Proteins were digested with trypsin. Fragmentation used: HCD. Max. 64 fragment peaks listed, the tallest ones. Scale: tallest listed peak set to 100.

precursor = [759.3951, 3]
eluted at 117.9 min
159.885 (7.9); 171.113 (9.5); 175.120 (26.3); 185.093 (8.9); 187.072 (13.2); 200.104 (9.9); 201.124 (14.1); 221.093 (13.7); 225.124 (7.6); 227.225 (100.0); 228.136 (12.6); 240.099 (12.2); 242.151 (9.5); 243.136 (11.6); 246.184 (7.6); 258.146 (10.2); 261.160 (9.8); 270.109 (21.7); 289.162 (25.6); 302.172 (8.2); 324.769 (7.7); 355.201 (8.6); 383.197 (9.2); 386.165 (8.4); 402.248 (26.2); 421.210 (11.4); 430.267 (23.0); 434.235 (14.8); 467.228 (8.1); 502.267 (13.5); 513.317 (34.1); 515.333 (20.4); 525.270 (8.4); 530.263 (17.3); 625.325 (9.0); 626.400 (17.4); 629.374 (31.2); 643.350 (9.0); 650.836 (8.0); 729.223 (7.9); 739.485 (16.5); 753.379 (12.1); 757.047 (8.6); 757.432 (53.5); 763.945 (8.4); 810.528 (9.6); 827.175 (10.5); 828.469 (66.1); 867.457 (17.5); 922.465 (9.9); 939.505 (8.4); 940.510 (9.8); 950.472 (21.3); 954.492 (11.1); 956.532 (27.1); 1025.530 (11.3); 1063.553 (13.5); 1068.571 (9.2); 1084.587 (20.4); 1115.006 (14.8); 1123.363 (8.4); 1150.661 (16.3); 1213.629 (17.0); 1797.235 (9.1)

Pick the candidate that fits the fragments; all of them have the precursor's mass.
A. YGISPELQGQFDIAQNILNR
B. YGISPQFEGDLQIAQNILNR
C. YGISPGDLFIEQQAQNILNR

The peptide is YGISPGDLFIEQQAQNILNR (C).

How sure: 99%
Labelled peaks: 175.120 is y1, 289.162 is y2, 402.248 is y3, 515.333 is y4, 629.374 is y5, 757.432 is y6, 828.469 is y7, 956.532 is y8, 1084.587 is y9, 1213.629 is y10, 221.093 is b2, 421.210 is b4, 950.472 is b9, 1063.553 is b10, 939.505 is y8-NH3, 922.465 is a9, 258.146 is int GIS, 270.109 is int PGD, 355.201 is int GISP, 383.197 is int PGDL, 386.165 is int EQQ, 530.263 is int PGDLF, 643.350 is int PGDLFI, 940.510 is y8-NH3+i
Probably mixed in: QLESALEEIDPENALLPAGLR, 3+, precursor 760.07. Ions: 242.151 is b2, 513.317 is y5, 626.400 is y6, 739.485 is y7, 810.528 is y8, 1150.661 is y11